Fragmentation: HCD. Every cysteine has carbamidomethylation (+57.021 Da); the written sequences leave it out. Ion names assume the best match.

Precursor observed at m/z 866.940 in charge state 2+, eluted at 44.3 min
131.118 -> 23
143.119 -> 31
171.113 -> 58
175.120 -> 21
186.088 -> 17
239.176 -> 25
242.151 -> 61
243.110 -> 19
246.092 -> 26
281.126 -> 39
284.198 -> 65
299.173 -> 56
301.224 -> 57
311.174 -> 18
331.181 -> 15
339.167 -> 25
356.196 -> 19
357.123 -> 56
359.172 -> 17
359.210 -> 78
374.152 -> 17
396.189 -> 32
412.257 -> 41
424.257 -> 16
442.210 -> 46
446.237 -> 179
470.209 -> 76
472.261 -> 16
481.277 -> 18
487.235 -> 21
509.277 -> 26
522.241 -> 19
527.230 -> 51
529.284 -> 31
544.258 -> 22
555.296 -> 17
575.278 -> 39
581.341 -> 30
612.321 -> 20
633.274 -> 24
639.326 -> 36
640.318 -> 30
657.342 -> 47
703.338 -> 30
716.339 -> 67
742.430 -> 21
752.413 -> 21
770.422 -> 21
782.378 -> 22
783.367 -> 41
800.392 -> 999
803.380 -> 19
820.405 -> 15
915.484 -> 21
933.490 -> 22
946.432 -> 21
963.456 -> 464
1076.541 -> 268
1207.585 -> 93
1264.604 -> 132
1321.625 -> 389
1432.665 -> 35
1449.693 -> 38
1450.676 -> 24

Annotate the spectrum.
143.12 -> a2; 171.11 -> b2; 175.12 -> y1; 186.09 -> int. QG; 242.15 -> int. LQ; 243.11 -> int. QGG; 246.09 -> int. GGM; 284.20 -> b3; 299.17 -> int. GLQ; 356.20 -> int. GLQG; 374.15 -> int. QGGM; 412.26 -> b4; 446.24 -> y4; 509.28 -> b6-NH3; 575.28 -> y5; 639.33 -> b7-H2O; 640.32 -> b7-NH3; 657.34 -> b7; 703.34 -> y6; 716.34 -> y13-H2O(2+); 742.43 -> a8; 752.41 -> b8-H2O; 770.42 -> b8; 782.38 -> y7-H2O; 783.37 -> y7-NH3; 800.39 -> y7; 915.48 -> b9-H2O; 933.49 -> b9; 946.43 -> y8-NH3; 963.46 -> y8; 1076.54 -> y9; 1207.59 -> y10; 1264.60 -> y11; 1321.63 -> y12; 1432.67 -> y13-NH3; 1449.69 -> y13

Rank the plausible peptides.
LGLQGGMLYPQESPSR (99%)

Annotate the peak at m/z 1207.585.
The ion observed at m/z 1207.585 is y10. It represents the last 10 residues (MLYPQESPSR), charge 1+.

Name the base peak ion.
The annotation at m/z 800.392 is y7, which stands for the last 7 residues (PQESPSR), charge 1+.

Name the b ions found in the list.
b2, b3, b4, b7, b8 and b9.